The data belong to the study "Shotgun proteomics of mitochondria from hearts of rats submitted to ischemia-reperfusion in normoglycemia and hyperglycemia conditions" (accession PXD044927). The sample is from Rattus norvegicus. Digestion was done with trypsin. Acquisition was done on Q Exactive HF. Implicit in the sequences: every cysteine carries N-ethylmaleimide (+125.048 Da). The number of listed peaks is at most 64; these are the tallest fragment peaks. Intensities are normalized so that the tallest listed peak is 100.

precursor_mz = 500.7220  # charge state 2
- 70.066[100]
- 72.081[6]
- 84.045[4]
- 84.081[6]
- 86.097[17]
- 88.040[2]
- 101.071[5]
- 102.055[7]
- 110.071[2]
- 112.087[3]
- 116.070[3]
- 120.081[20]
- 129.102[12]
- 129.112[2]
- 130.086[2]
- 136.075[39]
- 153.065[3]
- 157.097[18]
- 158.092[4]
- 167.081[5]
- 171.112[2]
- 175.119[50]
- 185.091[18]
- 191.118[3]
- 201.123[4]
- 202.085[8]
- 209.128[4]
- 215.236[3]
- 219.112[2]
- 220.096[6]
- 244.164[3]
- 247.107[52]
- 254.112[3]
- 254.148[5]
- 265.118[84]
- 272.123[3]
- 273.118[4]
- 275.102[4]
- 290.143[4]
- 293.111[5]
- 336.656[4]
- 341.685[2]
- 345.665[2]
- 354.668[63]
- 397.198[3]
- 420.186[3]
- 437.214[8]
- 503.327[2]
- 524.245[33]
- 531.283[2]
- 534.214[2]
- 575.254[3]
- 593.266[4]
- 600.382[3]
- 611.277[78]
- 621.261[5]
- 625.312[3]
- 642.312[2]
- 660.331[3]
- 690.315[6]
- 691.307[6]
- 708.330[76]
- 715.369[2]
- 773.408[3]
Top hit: EYPSSFDR
Est. probability: 99%
Not ruled out: none
Elemental formula: C44H61N11O16
Calculated monoisotopic mass: 999.4298 Da
Peaks accounted for: 175.119 [y1], 290.143 [y2], 437.214 [y3], 524.245 [y4], 611.277 [y5], 708.330 [y6], 354.668 [y6^2+], 293.111 [b2], 158.092 [y1-NH3], 273.118 [y2-NH3], 420.186 [y3-NH3], 254.112 [y4-NH3^2+], 593.266 [y5-H2O], 690.315 [y6-H2O], 691.307 [y6-NH3], 345.665 [y6-H2O^2+], 275.102 [b2-H2O], 102.055 [a1], 265.118 [a2], 157.097 [int. PS-CO], 167.081 [int. PS-H2O], 185.091 [int. PS], 272.123 [int. PSS], 534.214 [int. PSSFD], 70.066 [immonium P], 84.045 [immonium E-H2O], 88.040 [immonium D], 112.087 [immonium R-NH3], 120.081 [immonium F], 129.112 [immonium R], 136.075 [immonium Y]